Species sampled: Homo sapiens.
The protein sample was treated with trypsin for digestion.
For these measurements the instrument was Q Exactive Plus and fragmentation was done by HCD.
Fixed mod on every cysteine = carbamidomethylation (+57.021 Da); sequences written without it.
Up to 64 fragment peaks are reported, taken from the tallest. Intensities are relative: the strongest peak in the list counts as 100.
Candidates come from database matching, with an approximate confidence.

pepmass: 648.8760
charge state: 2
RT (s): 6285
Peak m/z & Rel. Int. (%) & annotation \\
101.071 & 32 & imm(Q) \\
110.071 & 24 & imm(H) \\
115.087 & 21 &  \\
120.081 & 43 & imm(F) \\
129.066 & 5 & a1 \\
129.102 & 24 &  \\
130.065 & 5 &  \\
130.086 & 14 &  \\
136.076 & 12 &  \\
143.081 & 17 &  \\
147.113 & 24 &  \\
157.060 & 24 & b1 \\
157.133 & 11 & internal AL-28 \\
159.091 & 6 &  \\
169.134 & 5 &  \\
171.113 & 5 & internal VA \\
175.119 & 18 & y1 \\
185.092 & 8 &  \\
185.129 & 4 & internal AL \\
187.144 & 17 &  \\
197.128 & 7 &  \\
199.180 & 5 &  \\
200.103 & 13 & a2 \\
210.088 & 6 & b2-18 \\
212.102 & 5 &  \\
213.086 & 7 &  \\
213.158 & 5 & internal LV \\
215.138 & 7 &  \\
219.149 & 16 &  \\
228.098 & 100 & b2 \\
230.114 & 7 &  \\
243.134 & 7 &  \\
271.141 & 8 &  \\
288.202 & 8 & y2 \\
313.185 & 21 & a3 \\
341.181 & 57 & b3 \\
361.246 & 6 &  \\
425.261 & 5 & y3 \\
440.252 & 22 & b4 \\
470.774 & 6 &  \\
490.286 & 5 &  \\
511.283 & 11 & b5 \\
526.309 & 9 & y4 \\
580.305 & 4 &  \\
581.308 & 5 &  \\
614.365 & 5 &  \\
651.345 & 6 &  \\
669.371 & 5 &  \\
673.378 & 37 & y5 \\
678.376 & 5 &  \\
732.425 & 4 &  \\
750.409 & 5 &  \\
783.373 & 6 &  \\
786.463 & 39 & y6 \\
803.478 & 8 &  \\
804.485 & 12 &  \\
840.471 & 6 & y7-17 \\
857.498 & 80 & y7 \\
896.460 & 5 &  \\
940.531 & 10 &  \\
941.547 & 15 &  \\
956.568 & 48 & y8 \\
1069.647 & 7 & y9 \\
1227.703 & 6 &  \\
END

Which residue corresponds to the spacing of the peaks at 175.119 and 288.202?
The difference is 113.083, which corresponds to leucine or isoleucine (L/I), residue mass 113.084.

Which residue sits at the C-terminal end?
Arginine, i.e. R.

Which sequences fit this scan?
- (fo)-QALVAIFTHLR [high, 90%]

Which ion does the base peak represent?
The ion at m/z 228.098 is b2, corresponding to the first 2 residues (QA), charge 1+.

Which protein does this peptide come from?
Cytoplasmic dynein 1 heavy chain 1 (DYNC1H1, Q14204), residues 355 to 365.

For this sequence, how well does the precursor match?
The expected m/z is 648.8748, making the error +1.9 ppm.